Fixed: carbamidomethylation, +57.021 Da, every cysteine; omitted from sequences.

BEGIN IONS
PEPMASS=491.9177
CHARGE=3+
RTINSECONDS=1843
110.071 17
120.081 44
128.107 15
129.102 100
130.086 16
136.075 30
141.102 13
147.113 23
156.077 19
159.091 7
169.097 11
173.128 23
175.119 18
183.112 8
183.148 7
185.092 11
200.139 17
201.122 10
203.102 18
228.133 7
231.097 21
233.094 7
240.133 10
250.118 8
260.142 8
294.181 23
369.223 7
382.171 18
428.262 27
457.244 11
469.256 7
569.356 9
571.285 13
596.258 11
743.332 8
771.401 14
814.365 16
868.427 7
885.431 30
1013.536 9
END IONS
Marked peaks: y1 +K 147.113, y2 +F 294.181, y3 +Y 457.244, y4 +N 571.285, y6 +SL 771.401, y7 +N 885.431, y8 +K 1013.536, b2 +VT 201.122, y1-18 129.102, y1-17 130.086, y7-17 868.427, b2-18 183.112, a2 173.128, F immonium 120.081, Y immonium 136.075
Rank 1: VTEMKNSLNYFK
Confidence in the match: secure
Competing matches: none
Modified residues: none
Molecular formula: C66H104N16O20S
Precursor mass error: -1.4 ppm
Matched intensity: 53%
Bond coverage: 8 of 11
Measured neutral mass: 1472.731 Da
Stretches of unproven order: V1-T2, E3-M4, S7-L8

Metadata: Fragmentation by HCD. No biological sample was used; the peptides were synthesised.